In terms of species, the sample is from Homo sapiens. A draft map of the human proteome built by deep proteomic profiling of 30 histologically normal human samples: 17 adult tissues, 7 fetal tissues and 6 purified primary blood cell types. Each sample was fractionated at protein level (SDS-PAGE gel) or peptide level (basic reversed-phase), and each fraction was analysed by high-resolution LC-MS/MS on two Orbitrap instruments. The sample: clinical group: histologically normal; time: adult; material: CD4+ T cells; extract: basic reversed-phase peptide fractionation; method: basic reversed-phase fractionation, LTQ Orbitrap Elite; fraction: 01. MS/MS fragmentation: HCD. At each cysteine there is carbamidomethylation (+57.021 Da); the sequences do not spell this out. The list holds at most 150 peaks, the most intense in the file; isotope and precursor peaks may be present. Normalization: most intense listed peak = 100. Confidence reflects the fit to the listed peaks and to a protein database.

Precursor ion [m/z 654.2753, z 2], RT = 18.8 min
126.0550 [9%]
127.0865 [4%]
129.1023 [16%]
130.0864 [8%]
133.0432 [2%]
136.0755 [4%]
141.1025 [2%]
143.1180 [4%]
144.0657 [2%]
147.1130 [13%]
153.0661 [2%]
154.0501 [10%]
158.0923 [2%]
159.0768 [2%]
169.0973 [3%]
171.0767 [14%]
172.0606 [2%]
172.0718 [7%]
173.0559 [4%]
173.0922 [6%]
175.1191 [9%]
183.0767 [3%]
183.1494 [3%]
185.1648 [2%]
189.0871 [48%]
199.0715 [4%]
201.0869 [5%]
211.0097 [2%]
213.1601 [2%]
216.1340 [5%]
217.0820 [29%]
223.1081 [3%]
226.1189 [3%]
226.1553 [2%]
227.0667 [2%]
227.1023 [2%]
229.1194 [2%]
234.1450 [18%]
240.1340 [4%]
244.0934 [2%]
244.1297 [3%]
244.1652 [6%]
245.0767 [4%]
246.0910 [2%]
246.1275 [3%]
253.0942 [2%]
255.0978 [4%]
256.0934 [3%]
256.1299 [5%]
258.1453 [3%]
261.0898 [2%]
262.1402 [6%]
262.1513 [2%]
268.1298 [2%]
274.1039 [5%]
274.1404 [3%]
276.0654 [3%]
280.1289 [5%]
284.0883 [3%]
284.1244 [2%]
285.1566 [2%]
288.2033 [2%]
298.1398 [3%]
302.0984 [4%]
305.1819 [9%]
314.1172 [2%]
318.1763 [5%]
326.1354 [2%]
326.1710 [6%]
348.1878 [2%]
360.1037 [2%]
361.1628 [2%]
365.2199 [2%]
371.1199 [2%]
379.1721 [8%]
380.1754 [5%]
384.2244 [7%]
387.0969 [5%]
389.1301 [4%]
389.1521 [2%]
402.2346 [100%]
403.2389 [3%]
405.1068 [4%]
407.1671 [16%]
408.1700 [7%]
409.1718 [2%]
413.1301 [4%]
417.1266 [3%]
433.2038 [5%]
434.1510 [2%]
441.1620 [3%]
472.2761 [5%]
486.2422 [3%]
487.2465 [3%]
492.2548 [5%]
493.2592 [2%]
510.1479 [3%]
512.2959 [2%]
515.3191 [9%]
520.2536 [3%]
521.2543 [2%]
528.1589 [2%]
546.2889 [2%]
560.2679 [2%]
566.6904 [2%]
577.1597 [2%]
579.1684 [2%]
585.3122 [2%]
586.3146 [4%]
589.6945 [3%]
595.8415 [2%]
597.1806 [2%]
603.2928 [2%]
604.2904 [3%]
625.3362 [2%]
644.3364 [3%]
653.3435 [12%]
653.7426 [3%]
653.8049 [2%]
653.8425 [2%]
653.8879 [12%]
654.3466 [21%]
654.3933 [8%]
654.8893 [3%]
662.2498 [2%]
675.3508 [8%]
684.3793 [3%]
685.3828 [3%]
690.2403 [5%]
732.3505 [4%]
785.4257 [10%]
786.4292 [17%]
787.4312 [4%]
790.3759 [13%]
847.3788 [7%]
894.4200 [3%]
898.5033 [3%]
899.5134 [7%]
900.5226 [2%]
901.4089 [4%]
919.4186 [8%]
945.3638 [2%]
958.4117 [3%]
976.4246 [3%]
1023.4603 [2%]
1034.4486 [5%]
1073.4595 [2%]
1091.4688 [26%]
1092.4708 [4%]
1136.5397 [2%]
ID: SEGDEDCLPASK [99%]
Formula: C51H82N14O24S
Matched intensity: 47%
Source protein: Ribonuclease P protein subunit p30 (RPP30, P78346)
Position in protein: 251-262
Measured neutral mass: 1306.536 Da
Annotation: y1-H2O (129.1023), y1-NH3 (130.0864), imm. C(cam) (133.0432), internal-PA-CO (141.1025), y1 (147.1130), internal-AS (159.0768), internal-PA (169.0973), internal-GD (173.0559), a2 (189.0871), b2-H2O (199.0715), y2-H2O (216.1340), b2 (217.0820), internal-DE-H2O (227.0667), y2 (234.1450), internal-DE (245.0767), b3-H2O (256.0934), internal-PAS (256.1299), b3 (274.1039), internal-DC (276.0654), internal-EGD-H2O (284.0883), internal-EGD (302.0984), y3 (305.1819), internal-DED (360.1037), b4-H2O (371.1199), y4-H2O (384.2244), internal-EDC-H2O (387.0969), b4 (389.1301), internal-DCL (389.1521), y4 (402.2346), y4 M+1 (403.2389), internal-EDC (405.1068), internal-GDED (417.1266), y5 (515.3191), y6 (675.3508), y7 (790.3759), y8-H2O (901.4089), y8 (919.4186), y9 (1034.4486), y10-H2O (1073.4595), y10 (1091.4688), y10 M+1 (1092.4708)